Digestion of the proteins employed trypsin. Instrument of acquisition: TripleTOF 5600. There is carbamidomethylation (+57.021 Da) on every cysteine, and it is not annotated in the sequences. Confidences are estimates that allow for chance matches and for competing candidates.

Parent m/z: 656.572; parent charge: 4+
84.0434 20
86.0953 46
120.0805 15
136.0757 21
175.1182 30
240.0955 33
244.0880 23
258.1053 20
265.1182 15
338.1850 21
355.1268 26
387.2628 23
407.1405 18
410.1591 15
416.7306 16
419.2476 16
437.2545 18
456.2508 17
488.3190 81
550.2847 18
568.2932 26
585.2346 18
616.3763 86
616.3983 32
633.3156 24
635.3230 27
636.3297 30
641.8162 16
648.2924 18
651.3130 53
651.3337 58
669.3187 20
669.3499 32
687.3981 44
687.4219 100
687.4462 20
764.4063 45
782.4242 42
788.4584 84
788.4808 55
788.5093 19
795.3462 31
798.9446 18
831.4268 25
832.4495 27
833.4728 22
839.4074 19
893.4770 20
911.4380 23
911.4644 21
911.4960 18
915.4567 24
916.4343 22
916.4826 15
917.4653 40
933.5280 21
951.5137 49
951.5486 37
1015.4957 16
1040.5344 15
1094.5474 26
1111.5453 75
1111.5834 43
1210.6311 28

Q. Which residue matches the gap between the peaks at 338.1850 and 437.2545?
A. Taking the difference yields 99.0695, in agreement with valine (V), residue mass 99.0684.

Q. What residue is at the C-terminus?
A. R = arginine.

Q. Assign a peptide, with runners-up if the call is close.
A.
1. VHTVMTLEQQDMVCYTAQTLVR	99%

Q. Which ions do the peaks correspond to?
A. immonium E-H2O = 84.0434, immonium L/I = 86.0953, immonium Y = 136.0757, y1+ = 175.1182, int YT = 265.1182, b3+ = 338.1850, b4-H2O+ = 419.2476, b4+ = 437.2545, y4+ = 488.3190, b5-H2O+ = 550.2847, b5+ = 568.2932, y5+ = 616.3763, b11++ = 641.8162, b6-H2O+ = 651.3337, b6+ = 669.3499, y6+ = 687.4219, b7-H2O+ = 764.4063, b7+ = 782.4242, y7+ = 788.4584, b8+ = 911.4644, y8-H2O+ = 933.5280, y8+ = 951.5137, y9-NH3+ = 1094.5474, y9+ = 1111.5453, y10+ = 1210.6311

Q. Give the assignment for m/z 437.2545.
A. m/z 437.2545 is due to b4+, that is, the first 4 residues (VHTV), charge 1+.